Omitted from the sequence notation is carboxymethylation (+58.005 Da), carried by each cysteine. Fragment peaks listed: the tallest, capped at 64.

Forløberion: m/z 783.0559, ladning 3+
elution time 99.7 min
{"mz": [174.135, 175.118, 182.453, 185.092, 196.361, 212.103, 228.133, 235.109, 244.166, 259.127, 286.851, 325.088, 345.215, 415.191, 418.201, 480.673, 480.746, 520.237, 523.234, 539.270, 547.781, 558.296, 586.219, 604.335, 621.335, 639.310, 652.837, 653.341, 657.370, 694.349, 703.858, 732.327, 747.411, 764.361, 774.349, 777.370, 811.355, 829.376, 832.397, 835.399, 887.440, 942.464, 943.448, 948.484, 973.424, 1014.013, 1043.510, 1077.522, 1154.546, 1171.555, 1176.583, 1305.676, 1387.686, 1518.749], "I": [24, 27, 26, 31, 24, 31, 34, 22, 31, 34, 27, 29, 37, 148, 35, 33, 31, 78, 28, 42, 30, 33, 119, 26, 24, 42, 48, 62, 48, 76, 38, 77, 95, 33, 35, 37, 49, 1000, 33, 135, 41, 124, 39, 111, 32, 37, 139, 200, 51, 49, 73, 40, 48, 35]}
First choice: KEDFPFALEVQTLPPTCEPK, probability 99%
Mods: only the fixed ones | Molecular formula: C107H163N23O34S | Theoretical neutral mass: 2346.1454 Da | Precursor error: +0.2 ppm | Intensity explained: 74% | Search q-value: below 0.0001 | Neutral mass: 2346.146 Da | Stretches of unproven order: K1-F4, P5-F6, P15-E18, P19-K20
Assignments:
829.376 → y7+
1077.522 → b9+
415.191 → y7++
1043.510 → y9+
835.399 → b7+
942.464 → y8+
586.219 → int(PPTCE)
948.484 → b8+
520.237 → b4+
732.327 → y6+
694.349 → b12-H2O++
1176.583 → b10+
653.341 → b11++ M+1
1154.546 → y10-NH3+
1171.555 → y10+
811.355 → y7-H2O+
1387.686 → b12-H2O+
652.837 → b11++
539.270 → b9++
777.370 → p-NH3+++
418.201 → b7++
228.133 → int(VQ)
558.296 → int(PFALE)
764.361 → b6+
244.166 → y2+

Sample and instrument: Sampled organism(s): Sus scrofa. Experimental condition: material: vocal fold; treatment: native (not decellularized). Proteins were digested with trypsin. The instrument used was Orbitrap Fusion.